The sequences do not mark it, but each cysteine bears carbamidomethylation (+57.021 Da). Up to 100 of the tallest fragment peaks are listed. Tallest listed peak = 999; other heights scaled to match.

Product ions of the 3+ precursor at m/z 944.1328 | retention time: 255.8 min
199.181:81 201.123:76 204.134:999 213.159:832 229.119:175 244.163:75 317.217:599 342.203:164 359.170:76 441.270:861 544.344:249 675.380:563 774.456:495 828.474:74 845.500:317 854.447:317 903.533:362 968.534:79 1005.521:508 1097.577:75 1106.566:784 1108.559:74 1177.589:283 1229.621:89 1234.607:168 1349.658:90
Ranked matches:
- VIIDIGYNSSDVGFDGATCAVMNIIGK isolated at M+1: 65%
- VIIDIGYDSSDVGFDGATCAVMNIIGK: 25%
Different peptides fit this precursor.
Fragment matches (best match):
| m/z | ion |
|---|---|
| 204.134 | y2 |
| 317.217 | y3 |
| 544.344 | y5 |
| 675.380 | y6 |
| 774.456 | y7 |
| 845.500 | y8 |
| 1005.521 | y9 |
| 1106.566 | y10 |
| 1349.658 | y13 |
| 213.159 | b2 |
| 441.270 | b4 |
| 828.474 | y8-17 |
| 201.123 | int. ID-28 |
| 229.119 | int. ID |
| 342.203 | int. IID |

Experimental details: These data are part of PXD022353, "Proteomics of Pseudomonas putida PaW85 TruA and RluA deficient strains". Sample organism: Pseudomonas putida KT2440. Sample details: strain: PaW85 (KT2440 isogenic); material: whole cells; genotype: wild type; medium: M9 glucose + casamino acids; time: mid-log phase. Cleavage enzyme: trypsin. These spectra were measured on LTQ Orbitrap XL.